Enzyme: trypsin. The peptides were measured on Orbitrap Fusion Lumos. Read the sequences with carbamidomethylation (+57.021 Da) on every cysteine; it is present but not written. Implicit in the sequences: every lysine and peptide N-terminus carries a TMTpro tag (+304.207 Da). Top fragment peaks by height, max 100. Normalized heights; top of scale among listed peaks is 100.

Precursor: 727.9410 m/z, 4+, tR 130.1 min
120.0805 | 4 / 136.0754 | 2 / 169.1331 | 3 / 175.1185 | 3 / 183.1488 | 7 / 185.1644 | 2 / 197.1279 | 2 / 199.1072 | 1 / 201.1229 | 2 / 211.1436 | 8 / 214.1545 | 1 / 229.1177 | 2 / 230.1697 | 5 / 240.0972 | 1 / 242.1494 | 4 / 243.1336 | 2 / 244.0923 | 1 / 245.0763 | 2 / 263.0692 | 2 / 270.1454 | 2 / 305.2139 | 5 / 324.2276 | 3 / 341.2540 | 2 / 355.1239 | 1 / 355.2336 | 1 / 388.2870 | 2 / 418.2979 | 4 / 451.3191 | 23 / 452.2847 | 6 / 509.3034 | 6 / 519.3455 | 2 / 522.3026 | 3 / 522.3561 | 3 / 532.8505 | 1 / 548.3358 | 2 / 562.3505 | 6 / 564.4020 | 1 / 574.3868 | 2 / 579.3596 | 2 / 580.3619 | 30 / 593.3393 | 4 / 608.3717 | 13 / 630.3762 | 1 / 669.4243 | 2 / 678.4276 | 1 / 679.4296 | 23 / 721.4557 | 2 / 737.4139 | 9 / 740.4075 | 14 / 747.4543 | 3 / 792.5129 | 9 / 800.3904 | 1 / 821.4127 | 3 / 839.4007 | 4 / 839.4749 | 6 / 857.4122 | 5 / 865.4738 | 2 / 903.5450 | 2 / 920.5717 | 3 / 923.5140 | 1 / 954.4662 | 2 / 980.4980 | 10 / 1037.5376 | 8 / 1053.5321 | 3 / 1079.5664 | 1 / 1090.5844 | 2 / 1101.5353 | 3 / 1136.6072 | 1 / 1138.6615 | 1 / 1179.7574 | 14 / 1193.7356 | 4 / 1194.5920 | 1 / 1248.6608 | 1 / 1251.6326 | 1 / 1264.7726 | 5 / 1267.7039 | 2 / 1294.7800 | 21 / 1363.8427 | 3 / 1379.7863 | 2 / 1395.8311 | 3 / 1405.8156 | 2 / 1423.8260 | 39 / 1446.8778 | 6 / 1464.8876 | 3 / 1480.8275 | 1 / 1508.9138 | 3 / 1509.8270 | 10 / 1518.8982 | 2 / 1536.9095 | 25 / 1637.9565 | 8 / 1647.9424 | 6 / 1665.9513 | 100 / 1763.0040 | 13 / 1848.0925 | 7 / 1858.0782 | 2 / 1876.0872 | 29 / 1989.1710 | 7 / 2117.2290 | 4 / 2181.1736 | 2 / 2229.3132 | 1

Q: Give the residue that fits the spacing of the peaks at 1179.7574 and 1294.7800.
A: Gap 115.0226: aspartate (D), residue mass 115.0269.

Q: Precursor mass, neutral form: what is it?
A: Using (m/z − 1.00728) × 4, the mass is 2907.735 Da.

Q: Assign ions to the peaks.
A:
451.32,y1
580.36,y2
679.43,y3
792.51,y4
920.57,y5
418.30,b1
519.35,b2
747.45,b4
1179.76,b5
1294.78,b6
1423.83,b7
1536.91,b8
1665.95,b9
1763.00,b10
1876.09,b11
1989.17,b12
2117.23,b13
562.35,y2-H2O
903.55,y5-NH3
630.38,b3-H2O
1405.82,b7-H2O
1518.90,b8-H2O
1647.94,b9-H2O
1858.08,b11-H2O
1395.83,a7
1508.91,a8
1637.96,a9
1848.09,a11
183.15,PL-CO internal
201.12,EV-CO internal
211.14,PL internal
214.15,LQ-CO internal
229.12,EV internal
242.15,LQ internal
243.13,EL internal
245.08,DE internal
324.23,PLL internal
355.23,LLQ internal
452.28,PLLQ internal
548.34,KD internal
305.21,cleaved tag

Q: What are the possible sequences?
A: {"LTEVKDELEPLLQLVEK": "secure, 99%"}
Another precursor seems to contribute: FGVEQDVDM(+15.99)VFASFIR, charge 3, m/z 727.37; its peaks: y1 175.12, b2 509.30, y4 522.30, y5 593.34, b3 608.37, b4 737.41, y6 740.41, y7 839.47, b5 865.47, b6 980.50, b7 1079.57, y9 1101.54, b8 1194.59